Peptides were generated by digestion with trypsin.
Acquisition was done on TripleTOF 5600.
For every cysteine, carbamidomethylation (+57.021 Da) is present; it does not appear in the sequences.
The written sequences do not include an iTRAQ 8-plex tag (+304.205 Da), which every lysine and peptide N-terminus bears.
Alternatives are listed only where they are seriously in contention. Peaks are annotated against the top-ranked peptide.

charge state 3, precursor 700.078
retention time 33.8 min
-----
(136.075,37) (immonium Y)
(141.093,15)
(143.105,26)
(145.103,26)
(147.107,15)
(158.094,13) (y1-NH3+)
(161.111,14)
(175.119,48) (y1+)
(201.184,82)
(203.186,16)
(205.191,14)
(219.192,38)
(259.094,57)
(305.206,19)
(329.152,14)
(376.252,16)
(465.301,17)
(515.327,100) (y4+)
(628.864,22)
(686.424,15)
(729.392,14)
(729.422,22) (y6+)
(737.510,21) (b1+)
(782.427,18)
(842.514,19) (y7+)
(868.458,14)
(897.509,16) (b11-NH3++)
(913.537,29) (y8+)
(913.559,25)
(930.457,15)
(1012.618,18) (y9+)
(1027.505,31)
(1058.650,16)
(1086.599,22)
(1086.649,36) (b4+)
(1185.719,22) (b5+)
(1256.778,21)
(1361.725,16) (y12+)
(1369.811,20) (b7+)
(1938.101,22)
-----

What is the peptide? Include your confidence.
1) KGYEVAIVDNLIR (99%)